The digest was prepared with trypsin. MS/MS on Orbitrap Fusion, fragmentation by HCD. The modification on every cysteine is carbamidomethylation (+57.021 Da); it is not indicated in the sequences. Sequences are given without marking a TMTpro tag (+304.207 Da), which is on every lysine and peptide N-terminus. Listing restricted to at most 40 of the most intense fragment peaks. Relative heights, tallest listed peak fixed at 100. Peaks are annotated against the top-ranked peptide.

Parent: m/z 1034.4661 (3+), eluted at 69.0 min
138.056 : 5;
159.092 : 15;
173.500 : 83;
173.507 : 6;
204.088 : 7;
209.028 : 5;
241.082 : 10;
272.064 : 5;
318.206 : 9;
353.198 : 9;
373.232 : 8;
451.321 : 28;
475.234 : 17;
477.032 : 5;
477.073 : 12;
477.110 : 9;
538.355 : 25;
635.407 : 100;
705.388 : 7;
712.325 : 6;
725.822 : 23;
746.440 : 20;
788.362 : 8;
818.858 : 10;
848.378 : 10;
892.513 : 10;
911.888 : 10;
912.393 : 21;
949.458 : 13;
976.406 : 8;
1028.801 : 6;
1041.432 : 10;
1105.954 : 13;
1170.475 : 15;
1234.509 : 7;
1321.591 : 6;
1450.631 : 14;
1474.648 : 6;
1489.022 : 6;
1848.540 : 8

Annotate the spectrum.
m/z 635.407: y3
m/z 451.321: y1
m/z 538.355: y2
m/z 725.822: b9(2+)
m/z 912.393: b12(2+) iso1
m/z 746.440: y4-NH3
m/z 475.234: b5(2+)
m/z 159.092: immonium W
m/z 1450.631: b9
m/z 949.458: b5
m/z 911.888: b12(2+)
m/z 818.858: b10(2+)
m/z 892.513: y5
m/z 318.206: y3(2+)
m/z 353.198: b3(2+)
m/z 373.232: y4-H2O(2+)
m/z 976.406: b13(2+)
m/z 705.388: b3
m/z 1028.801: precursor-NH3(3+)
m/z 1321.591: b8

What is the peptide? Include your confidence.
REDEDEENEWGEEEEEQPSK
Est. probability: 0.99
Alternative assignments: none

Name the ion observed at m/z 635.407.
Peak at m/z 635.407, assigned y3: the last 3 residues (PSK), charge 1+.

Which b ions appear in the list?
b3, b5, b8, b9, b10, b12 and b13.

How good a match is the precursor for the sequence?
A theoretical m/z of 1034.4699 puts the error at -3.7 ppm.